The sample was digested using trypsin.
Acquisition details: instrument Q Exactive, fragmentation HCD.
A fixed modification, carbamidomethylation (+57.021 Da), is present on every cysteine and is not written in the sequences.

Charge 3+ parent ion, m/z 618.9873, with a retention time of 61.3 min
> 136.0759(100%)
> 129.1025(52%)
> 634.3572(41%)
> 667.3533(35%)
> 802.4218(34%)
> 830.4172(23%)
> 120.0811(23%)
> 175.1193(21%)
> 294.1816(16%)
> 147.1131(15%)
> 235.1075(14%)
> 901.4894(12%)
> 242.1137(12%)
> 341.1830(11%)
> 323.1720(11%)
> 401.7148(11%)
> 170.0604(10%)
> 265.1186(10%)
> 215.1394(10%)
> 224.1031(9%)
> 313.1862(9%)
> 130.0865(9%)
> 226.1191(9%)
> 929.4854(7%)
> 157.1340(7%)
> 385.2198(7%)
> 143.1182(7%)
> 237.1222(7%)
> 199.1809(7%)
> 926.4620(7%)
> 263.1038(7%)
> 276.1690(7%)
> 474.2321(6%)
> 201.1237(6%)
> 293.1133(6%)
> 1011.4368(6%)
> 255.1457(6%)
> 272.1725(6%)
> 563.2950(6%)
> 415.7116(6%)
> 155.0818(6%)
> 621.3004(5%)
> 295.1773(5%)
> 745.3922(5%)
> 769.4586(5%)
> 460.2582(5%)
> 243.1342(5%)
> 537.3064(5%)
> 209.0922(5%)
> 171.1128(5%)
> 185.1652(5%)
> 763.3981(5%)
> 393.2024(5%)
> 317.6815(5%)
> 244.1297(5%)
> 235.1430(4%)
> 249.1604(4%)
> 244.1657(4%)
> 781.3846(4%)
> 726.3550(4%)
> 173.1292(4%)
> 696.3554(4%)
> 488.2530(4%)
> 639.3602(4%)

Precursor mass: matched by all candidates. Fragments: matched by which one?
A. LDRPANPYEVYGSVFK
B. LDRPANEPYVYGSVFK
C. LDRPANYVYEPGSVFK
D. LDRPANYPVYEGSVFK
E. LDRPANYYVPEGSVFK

C, i.e. LDRPANYVYEPGSVFK. Matches among the b and y ions: 6 for A, 6 for B, 13 for C, 8 for D and 9 for E.

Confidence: 0.99
Labelled peaks: 136.0759 imm Y, 129.1025 y1-H2O, 634.3572 y6, 667.3533 b6, 802.4218 a7, 830.4172 b7, 120.0811 imm F, 294.1816 y2, 147.1131 y1, 901.4894 a8, 242.1137 int. PGS, 341.1830 int. PGSV, 265.1186 int. YE-CO, 224.1031 int. PGS-H2O, 130.0865 y1-NH3, 226.1191 int. GSV-H2O, 929.4854 b8, 385.2198 b3, 926.4620 y8, 276.1690 y2-H2O, 201.1237 a2, 293.1133 int. YE, 415.7116 b7^2, 155.0818 int. PG, 745.3922 y7-H2O, 537.3064 y5, 763.3981 y7, 317.6815 y6^2, 244.1297 int. GSV, 781.3846 b14^2, 488.2530 int. PGSVF, 639.3602 a6